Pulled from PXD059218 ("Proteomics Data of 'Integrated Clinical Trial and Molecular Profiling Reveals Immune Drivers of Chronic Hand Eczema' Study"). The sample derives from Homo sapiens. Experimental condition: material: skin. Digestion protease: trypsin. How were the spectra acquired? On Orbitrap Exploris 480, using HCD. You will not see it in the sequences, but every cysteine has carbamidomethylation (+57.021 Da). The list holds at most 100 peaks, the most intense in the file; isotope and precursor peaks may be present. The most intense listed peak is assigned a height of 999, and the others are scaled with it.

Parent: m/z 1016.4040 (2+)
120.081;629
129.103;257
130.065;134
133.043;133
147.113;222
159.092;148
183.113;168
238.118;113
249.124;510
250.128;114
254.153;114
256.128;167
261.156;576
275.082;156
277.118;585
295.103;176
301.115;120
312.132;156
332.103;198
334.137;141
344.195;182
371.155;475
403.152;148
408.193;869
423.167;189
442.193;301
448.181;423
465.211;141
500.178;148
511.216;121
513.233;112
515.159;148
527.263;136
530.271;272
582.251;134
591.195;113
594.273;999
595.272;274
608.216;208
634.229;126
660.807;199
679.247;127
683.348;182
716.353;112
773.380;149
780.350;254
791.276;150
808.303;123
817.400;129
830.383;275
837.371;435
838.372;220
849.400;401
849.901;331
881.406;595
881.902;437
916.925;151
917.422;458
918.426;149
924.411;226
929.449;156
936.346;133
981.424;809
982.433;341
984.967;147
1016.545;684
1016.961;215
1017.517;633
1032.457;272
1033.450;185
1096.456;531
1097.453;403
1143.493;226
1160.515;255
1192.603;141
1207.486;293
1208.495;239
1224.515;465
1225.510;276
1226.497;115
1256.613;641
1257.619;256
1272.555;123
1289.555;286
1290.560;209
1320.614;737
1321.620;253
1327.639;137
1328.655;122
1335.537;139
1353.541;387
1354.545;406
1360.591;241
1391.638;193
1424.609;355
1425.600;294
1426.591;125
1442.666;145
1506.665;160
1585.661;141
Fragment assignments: y4 (594.27), y3 (408.19), y8 (981.42), F immonium (120.08), b2 (277.12), y2 (261.16), y9 (1096.46), a2 (249.12), y10 (1224.52), y8-CH4SO (917.42), y6 (837.37), b4 (448.18), y11 isotope (1354.55), y9 isotope (1097.45), y11 (1353.54), y12 (1424.61), y8 isotope (982.43), y10-NH3 (1207.49), y11-CH4SO (1289.56), y10 isotope (1225.51), y4 isotope (595.27), y9-CH4SO (1032.46), y4-CH4SO (530.27), y1-H2O (129.10), y10-CH4SO (1160.52), y5 (780.35), y12-CH4SO (1360.59), y10-NH3 isotope (1208.50), y7 (924.41), y1 (147.11), y6 isotope (838.37), y11-CH4SO isotope (1290.56), b5 (608.22), int. GNC (332.10), y3-CH4SO (344.20), int. NC (275.08), b7-NH3 (791.28), y8-CH4SO isotope (918.43), W immonium (159.09), b3 (334.14), y11-H2O (1335.54), C(cam) immonium (133.04), b8 (936.35), b6 (679.25), b7 (808.30), int. EGN (301.12), a2 isotope (250.13), b5-NH3 (591.20), y5-CH4SO (716.35)
Leading candidate: FEGNCAEQDGSGWWM(ox)NK (99%)
Modified residues: oxidation on M15
Chemical formula: C86H118N24O30S2
Calculated mass: 2030.7887 Da
Share of listed intensity explained: 56%
Bond coverage: 15 of 16
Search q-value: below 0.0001
Observed mass: 2030.793 Da